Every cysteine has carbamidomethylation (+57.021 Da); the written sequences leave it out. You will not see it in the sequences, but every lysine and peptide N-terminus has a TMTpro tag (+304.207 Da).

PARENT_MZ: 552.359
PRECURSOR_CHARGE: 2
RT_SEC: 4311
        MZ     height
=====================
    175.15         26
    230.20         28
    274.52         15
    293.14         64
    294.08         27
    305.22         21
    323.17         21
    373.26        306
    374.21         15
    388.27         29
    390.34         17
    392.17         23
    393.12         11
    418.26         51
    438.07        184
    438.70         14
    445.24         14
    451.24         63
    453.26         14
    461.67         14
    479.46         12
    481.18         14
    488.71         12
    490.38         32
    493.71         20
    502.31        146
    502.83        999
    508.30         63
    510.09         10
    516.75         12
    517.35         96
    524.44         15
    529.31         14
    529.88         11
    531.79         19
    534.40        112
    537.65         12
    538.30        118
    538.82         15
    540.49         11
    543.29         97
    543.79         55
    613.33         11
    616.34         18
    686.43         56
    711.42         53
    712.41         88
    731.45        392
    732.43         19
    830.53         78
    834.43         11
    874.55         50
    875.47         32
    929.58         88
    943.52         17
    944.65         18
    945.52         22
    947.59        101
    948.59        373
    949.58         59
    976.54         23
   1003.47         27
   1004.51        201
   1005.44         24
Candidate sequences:
#1 LVVDVVR, probability 0.99
Theoretical neutral mass: 1102.7035 Da; Explained intensity: 27%; Backbone bonds with an ion: 5 of 6; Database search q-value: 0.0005; Organism: Streptomyces formicae
Fragment matches: 731.45 -> b4, 373.26 -> y3, 543.29 -> precursor-H2O^2, 517.35 -> b2, 929.58 -> b6, 830.53 -> b5, 686.43 -> y6, 418.26 -> b1, 175.15 -> y1, 732.43 -> b4+i, 374.21 -> y3+i

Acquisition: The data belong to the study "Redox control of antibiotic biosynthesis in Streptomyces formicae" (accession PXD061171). Sample origin: Streptomyces formicae. The sample: material: whole-cell biomass; medium: SFM agar; time: 5 days growth. The proteins were cleaved with trypsin. Recorded with CID fragmentation (instrument: Orbitrap Eclipse). Fragment m/z values are accurate only to about 0.5.